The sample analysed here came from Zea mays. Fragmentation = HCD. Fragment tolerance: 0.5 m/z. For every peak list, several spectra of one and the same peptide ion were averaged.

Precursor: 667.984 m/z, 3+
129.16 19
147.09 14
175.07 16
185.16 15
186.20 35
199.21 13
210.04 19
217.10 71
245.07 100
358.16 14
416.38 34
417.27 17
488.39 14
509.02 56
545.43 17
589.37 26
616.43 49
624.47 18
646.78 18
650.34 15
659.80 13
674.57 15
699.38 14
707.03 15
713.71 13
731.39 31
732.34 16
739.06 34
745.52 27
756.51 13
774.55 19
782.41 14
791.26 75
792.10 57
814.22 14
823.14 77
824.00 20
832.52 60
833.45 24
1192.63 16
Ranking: {"DELPAHM[Oxidation]TC[Carbamidomethyl]VSEAEIRK": "near certain, 99%"}
PTMs: oxidation on M7 and carbamidomethylation on C9 | Formula: C82H136N24O30S2 | Monoisotopic mass: 2000.9296 Da | Intensity explained: 51% | Backbone bonds with an ion: 11 of 16 | Order taken from the database: D1-E2, H6-M7, T8-V10, I15-R16
Identified fragments: 245.07: b2, 823.14: y14^2, 217.10: a2, 832.52: y7, 616.43: y5, 739.06: y12^2, 416.38: y3, 745.52: y6, 833.45: y7 M+1, 774.55: y13^2, 129.16: y1-H2O, 545.43: y4, 1192.63: y10, 782.41: a7, 147.09: y1, 358.16: b3